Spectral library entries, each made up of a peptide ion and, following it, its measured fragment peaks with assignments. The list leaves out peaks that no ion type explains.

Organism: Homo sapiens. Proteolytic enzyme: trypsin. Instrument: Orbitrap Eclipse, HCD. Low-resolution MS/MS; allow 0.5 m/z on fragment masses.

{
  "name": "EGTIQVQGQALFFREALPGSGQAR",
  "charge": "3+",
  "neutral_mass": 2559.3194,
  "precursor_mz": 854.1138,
  "mz": [159.1, 169.1, 175.1, 187.1, 270.1, 288.1, 383.2, 401.3, 511.2, 529.2, 610.3, 611.4, 628.3, 672.4, 673.4, 718.3, 810.4, 813.5, 856.3, 903.0, 958.5, 967.5, 1012.4, 1016.6, 1081.0, 1137.6],
  "height": [5, 4, 5, 8, 14, 18, 15, 6, 12, 5, 9, 5, 5, 24, 11, 13, 13, 5, 3, 52, 10, 100, 3, 62, 89, 11],
  "annotation": ["a2", "b2-H2O", "y1", "b2", "b3-H2O", "b3", "b4-H2O", "b4", "b5-H2O or y14-H2O(3+)", "b5", "b6-H2O", "b6-H2O M+1", "b6", "y7", "y7 M+1", "y13(2+)", "y15(2+)", "b8", "y9", "y17(2+)", "y18-NH3(2+) or y18-H2O(2+)", "y18(2+)", "b10", "y19(2+)", "y20(2+)", "y21(2+)"]
}
Conf.: 0.99

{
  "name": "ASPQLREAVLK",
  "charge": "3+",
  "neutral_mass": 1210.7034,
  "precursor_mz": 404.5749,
  "mz": [129.2, 147.1, 159.1, 242.2, 260.2, 352.3, 359.1, 384.3, 478.8, 527.3, 570.8, 828.6, 956.6],
  "height": [70, 100, 90, 13, 35, 48, 13, 12, 20, 78, 16, 16, 10],
  "annotation": ["y1-H2O", "y1", "b2", "y2-H2O", "y2", "y9(3+)", "y3", "b4", "y8(2+)", "y9(2+)", "y10(2+)", "y7", "y8"]
}
Conf.: 0.99

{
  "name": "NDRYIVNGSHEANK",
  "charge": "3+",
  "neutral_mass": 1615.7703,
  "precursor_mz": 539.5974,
  "mz": [147.2, 332.1, 428.8, 461.2, 533.9, 549.3, 578.7, 598.3, 634.3, 643.3, 662.3, 663.2, 736.3, 742.3, 761.4, 762.4, 856.4, 857.4, 932.4],
  "height": [31, 19, 24, 26, 83, 63, 19, 31, 20, 51, 100, 50, 33, 36, 56, 21, 55, 20, 23],
  "annotation": ["y1", "y3", "y8(2+)", "y4", "prec-H2O(3+)", "b4", "b10(2+)", "y5", "a5 or b11-H2O(2+)", "b11(2+)", "b5", "b5 M+1", "b13(2+)", "y7", "b6", "b6 M+1", "y8", "y8 M+1", "b8"]
}
Conf.: 0.99